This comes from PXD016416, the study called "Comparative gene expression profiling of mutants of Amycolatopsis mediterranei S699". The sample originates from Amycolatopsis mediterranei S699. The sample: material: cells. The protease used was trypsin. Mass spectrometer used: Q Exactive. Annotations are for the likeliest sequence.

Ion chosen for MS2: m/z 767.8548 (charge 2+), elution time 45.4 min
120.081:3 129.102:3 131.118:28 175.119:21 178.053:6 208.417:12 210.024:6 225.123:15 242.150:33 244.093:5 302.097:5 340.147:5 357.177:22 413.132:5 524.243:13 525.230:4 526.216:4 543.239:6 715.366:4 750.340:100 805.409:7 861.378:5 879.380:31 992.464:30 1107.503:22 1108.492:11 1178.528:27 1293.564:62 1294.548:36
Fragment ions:
  175.119 y1 +R
  524.243 y4 +SFD
  750.340 y6 +PE
  879.380 y7 +E
  992.464 y8 +L
  1107.503 y9 +D
  1178.528 y10 +A
  1293.564 y11 +D
  242.150 b2 +LQ
  357.177 b3 +D
  543.239 b5 +AD
  861.378 y7-H2O
  225.123 b2-NH3
  340.147 b3-NH3
  525.230 b5-H2O
  526.216 b5-NH3
  244.093 int(QD)
  302.097 int(DAD)
  120.081 F immonium
Shortlist: {"LQDADLEPESFDR": "99%"}
Modifications: none | Calculated mass: 1533.6947 Da | Error: +0.2 ppm | Matched intensity: 78% | Bond coverage: 8 of 12 | Neutral mass: 1533.695 Da